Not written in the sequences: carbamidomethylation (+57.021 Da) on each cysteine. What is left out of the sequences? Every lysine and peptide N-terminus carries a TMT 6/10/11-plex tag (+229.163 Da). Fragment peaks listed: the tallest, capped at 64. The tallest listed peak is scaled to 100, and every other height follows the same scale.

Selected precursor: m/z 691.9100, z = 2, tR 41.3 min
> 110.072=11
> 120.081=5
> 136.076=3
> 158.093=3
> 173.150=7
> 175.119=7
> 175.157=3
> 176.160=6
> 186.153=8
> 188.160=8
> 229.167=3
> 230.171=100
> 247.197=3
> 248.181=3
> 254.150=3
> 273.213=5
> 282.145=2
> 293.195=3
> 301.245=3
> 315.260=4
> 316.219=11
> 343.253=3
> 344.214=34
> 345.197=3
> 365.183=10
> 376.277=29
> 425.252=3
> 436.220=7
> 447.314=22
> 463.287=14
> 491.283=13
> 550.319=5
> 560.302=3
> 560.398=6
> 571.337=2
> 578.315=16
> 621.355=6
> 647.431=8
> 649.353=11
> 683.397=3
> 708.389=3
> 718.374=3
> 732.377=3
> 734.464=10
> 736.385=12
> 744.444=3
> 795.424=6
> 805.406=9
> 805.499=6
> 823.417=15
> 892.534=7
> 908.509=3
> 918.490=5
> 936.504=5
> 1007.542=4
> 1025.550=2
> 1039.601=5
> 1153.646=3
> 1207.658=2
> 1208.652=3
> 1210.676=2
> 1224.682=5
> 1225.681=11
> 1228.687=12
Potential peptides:
  NFSASSIAK (confidence 99%)
Modifications: only the fixed ones
Explained intensity: 70%
Backbone bonds with an ion: 8 of 8
Measured neutral mass: 1381.805 Da
Ion assignments:
* 120.08 = Imm-F
* 230.17 = tag ion
* 316.22 = a1
* 344.21 = b1
* 376.28 = y1
* 447.31 = y2
* 463.29 = a2
* 491.28 = b2
* 550.32 = a3
* 560.30 = b3-H2O
* 560.40 = y3
* 578.32 = b3
* 621.36 = a4
* 647.43 = y4
* 649.35 = b4
* 683.40 = prec-NH3++
* 708.39 = a5
* 718.37 = b5-H2O
* 734.46 = y5
* 736.39 = b5
* 795.42 = a6
* 805.41 = b6-H2O
* 805.50 = y6
* 823.42 = b6
* 892.53 = y7
* 908.51 = a7
* 918.49 = b7-H2O
* 936.50 = b7
* 1007.54 = b8
* 1039.60 = y8

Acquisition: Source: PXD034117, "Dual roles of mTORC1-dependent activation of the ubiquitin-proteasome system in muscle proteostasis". The sample was taken from Mus musculus. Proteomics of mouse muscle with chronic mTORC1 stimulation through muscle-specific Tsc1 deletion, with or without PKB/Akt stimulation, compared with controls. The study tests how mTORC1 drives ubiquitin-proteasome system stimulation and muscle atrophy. Experimental condition: material: skeletal muscle. The protease here was trypsin. Data were collected on Q Exactive HF.